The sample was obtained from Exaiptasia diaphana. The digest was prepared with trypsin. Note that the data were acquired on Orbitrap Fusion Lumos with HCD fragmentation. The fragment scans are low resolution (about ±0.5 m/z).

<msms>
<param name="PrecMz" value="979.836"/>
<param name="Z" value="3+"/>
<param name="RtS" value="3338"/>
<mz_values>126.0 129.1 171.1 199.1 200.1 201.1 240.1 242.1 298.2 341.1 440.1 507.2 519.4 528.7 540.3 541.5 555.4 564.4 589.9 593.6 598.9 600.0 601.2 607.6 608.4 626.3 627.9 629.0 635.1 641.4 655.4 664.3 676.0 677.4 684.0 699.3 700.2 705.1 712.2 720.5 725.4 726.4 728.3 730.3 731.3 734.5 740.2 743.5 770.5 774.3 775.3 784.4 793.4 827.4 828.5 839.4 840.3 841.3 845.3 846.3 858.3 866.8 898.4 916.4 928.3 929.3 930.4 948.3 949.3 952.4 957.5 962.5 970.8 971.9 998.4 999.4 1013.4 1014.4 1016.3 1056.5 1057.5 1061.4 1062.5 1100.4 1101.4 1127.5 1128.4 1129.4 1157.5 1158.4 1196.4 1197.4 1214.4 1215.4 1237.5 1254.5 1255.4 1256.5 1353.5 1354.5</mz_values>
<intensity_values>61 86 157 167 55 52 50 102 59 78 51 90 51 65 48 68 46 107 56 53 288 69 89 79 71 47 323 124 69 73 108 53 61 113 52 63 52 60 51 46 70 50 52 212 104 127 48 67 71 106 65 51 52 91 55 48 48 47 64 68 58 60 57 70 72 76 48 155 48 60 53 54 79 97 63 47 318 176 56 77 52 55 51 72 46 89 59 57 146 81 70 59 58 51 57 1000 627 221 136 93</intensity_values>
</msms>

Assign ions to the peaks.
1254.5 is y12; 1255.4 is y12 13C; 627.9 is y12 2+; 1013.4 is y9; 730.3 is y6; 1014.4 is y9 13C; 199.1 is b2; 171.1 is a2; 1157.5 is y11; 1353.5 is y13; 734.5 is b15-H2O 2+; 677.4 is y13 2+; 655.4 is b13-H2O 2+; 564.4 is b11 2+; 731.3 is y6 13C; 1354.5 is y13 13C; 827.4 is b8; 507.2 is y9 2+; 601.2 is y5; 1127.5 is b11; 1158.4 is y11 13C; 1056.5 is b10; 1100.4 is y10; 928.3 is b9; 916.4 is y8; 743.5 is b15 2+; 845.3 is y7; 699.3 is b7; 1128.4 is b11 13C; 898.4 is y8-H2O; 1237.5 is y12-NH3; 828.5 is b8 13C; 1057.5 is b10 13C; 1101.4 is y10 13C

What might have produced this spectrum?
VVGGKEEQTQASIGTVVPGSPADEANLQR [near certain]